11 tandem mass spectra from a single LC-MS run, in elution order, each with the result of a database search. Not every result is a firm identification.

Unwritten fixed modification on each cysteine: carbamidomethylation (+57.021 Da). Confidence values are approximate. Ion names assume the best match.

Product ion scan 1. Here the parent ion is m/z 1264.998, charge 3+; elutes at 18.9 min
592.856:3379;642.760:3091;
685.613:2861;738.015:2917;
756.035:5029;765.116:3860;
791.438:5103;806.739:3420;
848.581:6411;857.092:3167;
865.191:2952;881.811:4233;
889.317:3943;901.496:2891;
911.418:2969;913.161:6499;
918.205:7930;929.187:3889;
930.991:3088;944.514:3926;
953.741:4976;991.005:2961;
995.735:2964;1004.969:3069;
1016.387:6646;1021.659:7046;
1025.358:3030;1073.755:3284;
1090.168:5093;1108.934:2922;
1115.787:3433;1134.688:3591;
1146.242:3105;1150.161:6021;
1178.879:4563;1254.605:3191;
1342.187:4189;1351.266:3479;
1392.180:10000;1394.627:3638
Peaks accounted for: none made
First choice: unassigned

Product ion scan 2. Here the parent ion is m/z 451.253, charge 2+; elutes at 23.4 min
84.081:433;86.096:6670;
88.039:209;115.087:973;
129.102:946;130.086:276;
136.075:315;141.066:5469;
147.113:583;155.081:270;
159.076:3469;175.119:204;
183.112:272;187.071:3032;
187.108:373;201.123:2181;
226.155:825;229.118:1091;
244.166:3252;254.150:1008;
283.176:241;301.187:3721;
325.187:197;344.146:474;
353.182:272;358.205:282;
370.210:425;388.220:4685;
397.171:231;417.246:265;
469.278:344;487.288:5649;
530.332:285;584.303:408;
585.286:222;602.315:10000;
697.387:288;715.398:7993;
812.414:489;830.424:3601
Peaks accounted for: 147.113 y1 +K; 244.166 y2 +P; 602.315 y6; 201.123 b2 +SI; 129.102 y1-18; 130.086 y1-17; 226.155 y2-18; 584.303 y6-18; 585.286 y6-17; 183.112 b2-18; 84.081 immonium K-17; 86.096 immonium L/I; 88.039 immonium D
First choice: SIVSVGDPK (75%) / SIVSVDGPK (5%)
Two adjacent residues could be the other way round.

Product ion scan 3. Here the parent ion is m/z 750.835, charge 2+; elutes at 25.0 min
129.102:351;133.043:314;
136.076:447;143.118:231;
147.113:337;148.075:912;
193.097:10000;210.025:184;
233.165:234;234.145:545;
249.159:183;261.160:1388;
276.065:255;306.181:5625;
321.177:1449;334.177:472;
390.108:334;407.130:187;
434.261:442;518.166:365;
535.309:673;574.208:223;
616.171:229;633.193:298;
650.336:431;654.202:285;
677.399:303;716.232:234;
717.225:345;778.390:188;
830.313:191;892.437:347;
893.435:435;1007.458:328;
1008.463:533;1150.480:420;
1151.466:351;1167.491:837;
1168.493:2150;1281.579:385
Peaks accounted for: none made
First choice: none found

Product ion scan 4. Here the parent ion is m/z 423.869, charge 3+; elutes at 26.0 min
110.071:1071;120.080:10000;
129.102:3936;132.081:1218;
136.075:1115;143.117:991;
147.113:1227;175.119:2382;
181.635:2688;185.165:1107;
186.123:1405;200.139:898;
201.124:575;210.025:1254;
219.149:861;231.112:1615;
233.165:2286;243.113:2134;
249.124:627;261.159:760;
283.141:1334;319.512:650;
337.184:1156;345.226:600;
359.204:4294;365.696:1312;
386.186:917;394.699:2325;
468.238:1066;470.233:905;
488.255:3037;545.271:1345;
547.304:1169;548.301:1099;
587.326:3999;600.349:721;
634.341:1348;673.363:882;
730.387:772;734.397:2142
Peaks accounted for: none made
First choice: not identified

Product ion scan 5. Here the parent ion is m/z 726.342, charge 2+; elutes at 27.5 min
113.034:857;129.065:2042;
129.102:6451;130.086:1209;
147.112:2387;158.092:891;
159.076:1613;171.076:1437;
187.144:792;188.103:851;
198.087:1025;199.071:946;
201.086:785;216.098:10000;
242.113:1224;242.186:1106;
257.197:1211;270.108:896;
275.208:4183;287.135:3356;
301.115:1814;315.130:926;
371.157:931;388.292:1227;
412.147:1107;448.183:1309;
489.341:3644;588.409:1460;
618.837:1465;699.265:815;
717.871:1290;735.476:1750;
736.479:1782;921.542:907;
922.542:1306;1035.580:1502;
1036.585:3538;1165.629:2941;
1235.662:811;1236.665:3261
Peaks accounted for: none made
First choice: no reliable match

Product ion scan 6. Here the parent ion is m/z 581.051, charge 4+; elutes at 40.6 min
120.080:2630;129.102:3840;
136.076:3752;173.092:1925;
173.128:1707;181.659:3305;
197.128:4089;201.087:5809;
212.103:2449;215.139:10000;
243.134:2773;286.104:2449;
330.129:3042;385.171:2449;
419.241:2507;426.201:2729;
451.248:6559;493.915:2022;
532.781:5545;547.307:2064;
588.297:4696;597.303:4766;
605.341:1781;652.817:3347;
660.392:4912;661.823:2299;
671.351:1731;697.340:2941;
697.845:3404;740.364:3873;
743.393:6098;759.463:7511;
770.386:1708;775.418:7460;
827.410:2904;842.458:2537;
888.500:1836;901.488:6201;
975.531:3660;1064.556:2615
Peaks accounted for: 770.386 y6; 827.410 y7 +G; 740.364 y13(2+); 493.915 y13(3+); 743.393 b7; 842.458 b8 +V; 129.102 y1-18
First choice: SAKLDIDVPNVDVQGPELHM(+15.99)K (60%)

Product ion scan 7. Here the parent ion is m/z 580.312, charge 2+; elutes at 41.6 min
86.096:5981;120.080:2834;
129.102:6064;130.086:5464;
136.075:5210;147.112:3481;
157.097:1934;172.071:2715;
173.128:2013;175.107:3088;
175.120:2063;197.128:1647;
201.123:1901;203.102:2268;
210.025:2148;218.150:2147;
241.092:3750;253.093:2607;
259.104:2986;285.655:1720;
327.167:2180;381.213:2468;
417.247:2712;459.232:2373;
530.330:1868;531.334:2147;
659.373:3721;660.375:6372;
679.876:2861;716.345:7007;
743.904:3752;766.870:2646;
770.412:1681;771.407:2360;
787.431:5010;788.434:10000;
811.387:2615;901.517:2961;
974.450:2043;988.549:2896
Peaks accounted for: none made
First choice: no peptide assigned
Part of the spectrum fits: GNSLQEILER/2 at m/z 579.81, with 172.071 b2; 175.120 y1; 259.104 b3; 417.247 y3; 530.330 y4; 659.373 y5; 787.431 y6

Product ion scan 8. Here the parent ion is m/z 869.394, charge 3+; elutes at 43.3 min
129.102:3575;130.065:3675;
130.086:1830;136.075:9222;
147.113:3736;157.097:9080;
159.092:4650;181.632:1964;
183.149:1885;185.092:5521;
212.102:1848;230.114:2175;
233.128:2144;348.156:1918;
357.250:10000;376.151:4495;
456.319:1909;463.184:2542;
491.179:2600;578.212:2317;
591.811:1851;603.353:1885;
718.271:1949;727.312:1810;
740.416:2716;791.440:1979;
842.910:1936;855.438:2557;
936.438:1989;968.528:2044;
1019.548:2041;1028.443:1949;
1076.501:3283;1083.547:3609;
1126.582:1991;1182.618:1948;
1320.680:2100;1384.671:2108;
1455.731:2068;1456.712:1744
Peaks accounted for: none made
First choice: unknown

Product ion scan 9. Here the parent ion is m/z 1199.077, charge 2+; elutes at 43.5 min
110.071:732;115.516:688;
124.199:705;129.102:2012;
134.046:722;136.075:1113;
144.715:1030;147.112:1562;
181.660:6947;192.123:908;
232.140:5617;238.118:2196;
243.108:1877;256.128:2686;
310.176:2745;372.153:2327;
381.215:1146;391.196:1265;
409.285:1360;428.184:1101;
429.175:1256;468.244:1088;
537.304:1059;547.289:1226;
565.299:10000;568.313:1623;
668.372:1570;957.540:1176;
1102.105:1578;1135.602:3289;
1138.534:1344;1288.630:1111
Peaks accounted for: 147.112 y1 +K; 310.176 y2 +Y; 381.215 y3 +A; 468.244 y4 +S; 565.299 y5 +P; 243.108 b2 +NQ; 372.153 b3 +E; 129.102 y1-18; 547.289 y5-18; 238.118 PSA-18 internal; 256.128 PSA internal; 110.071 immonium H; 136.075 immonium Y
First choice: NQESSFNLTHFGTQQIPSAYK (90%)

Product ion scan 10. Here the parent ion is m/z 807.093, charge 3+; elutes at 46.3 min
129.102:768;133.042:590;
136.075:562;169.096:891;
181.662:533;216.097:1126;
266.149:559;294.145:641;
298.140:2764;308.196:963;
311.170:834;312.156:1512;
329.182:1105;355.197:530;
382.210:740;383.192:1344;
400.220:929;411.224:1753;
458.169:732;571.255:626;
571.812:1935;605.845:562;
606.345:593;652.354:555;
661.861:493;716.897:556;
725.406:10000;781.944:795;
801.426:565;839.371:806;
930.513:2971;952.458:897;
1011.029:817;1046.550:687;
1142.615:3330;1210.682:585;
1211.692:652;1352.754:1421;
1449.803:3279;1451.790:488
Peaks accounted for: 1142.615 y10; 571.812 y10(2+); 1352.754 y12 +PL; 1449.803 y13 +P; 725.406 y13(2+); 781.944 y14(2+) +L; 930.513 y17(2+) +PAE; 216.097 b2 +QS; 329.182 b3 +L; 400.220 b4 +A; 129.102 y1-18; 716.897 y13-17(2+); 311.170 b3-18; 312.156 b3-17; 382.210 b4-18; 383.192 b4-17; 839.371 b8-18; 952.458 b9-18; 169.096 PA internal; 298.140 PAE internal; 308.196 LPP internal; 355.197 LPSG internal; 411.224 PAEL internal; 458.169 CPAE internal; 133.042 immonium C(cam)
First choice: QSLACPAELPPLPSGLERDQIK (90%)

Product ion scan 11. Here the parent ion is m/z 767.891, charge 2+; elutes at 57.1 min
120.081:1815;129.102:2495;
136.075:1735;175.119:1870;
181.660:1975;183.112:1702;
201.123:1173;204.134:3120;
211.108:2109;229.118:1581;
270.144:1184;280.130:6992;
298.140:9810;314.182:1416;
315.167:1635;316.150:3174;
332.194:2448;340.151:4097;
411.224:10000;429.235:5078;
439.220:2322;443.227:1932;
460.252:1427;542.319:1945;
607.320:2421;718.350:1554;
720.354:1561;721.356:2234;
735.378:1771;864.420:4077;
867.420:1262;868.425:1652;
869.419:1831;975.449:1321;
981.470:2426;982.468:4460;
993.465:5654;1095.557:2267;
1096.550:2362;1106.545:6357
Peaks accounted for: none made
First choice: no confident match

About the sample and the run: The sample was prepared from Mus musculus. Sample conditions: material: keratinocytes; genotype: Cre-inducible TurboID-MAP3K1 transgenic. The proteins underwent trypsin digestion. MS2 spectra: HCD, acquired on Orbitrap Eclipse.